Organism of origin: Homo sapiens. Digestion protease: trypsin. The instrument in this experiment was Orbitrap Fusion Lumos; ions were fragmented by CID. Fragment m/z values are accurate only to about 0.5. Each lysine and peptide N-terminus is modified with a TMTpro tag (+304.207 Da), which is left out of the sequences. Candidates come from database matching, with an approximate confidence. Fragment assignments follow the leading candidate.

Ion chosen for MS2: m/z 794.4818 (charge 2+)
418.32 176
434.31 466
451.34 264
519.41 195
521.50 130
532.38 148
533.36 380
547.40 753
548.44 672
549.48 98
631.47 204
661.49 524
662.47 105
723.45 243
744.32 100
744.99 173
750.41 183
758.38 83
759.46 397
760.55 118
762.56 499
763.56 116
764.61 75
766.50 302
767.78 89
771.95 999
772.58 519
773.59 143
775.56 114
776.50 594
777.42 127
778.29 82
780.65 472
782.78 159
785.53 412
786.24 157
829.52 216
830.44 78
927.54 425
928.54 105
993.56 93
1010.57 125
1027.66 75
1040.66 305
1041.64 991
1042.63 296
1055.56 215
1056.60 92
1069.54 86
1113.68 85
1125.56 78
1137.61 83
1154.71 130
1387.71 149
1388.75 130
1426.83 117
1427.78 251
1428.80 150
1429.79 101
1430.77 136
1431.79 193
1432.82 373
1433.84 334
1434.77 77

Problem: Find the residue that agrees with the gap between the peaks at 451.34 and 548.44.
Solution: The gap is 97.10, which matches proline (P), residue mass 97.05.

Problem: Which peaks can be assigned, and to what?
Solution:
ion	m/z
y1 +K	451.34
y2 +P	548.44
y3 +I	661.49
y4 +D	776.50
y7 +PPA	1041.64
y7++	521.50
y8 +I	1154.71
b1 +E	434.31
b2 +I	547.40
b6	927.54
b7 +I	1040.66
b8 +P	1137.61
y5-H2O	829.52
b4-H2O	723.45
a2	519.41
p-H2O++	785.53
y2 isotope	549.48
y3 isotope	662.47
y4 isotope	777.42
b6 isotope	928.54
y7 isotope	1042.63

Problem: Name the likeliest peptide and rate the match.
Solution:
1. EIPPADIPK, probability 0.99

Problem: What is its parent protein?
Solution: NF-kappa-B-repressing factor (NKRF, O15226), residues 223 to 231.